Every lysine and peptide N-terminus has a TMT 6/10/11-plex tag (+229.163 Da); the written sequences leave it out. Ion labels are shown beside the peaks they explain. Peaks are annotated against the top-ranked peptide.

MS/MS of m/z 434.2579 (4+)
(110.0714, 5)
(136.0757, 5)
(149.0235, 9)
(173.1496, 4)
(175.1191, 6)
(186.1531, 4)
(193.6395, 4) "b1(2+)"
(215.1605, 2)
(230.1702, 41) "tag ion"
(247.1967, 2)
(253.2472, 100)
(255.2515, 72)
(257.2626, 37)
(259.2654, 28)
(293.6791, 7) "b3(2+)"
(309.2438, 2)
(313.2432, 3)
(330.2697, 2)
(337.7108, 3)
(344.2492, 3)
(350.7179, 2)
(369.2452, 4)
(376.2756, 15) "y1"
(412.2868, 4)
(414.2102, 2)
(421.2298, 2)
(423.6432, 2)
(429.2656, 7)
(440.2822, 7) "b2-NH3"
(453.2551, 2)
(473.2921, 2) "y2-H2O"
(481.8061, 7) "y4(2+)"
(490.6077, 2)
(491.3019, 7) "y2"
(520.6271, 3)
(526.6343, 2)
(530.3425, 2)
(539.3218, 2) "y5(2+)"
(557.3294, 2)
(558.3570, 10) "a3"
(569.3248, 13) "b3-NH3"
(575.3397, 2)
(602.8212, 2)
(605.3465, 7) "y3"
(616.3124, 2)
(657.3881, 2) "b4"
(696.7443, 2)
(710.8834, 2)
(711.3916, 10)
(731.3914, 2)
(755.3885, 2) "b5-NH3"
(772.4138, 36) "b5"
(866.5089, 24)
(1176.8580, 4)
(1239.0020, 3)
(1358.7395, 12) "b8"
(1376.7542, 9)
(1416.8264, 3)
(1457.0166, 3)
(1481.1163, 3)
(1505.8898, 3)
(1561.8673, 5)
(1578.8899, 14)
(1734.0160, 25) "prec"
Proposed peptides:
- RAEADKNDK (99%)
Modified residues: only the fixed ones; Theoretical neutral mass: 1733.0040 Da; Precursor error: -0.9 ppm; Intensity explained: 33%; Bonds covered: 7 of 8; Protein match: Heat shock protein 83 (KIW84_033455, A0A9D4Y1D3); Organism: Pisum sativum; Precursor neutral mass: 1733.002 Da

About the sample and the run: The sample derives from Lathyrus oleraceus subsp. oleraceus. Sample details: material: seed protein isolate. enzyme=trypsin. The mass spectrometer used for acquisition was Q Exactive.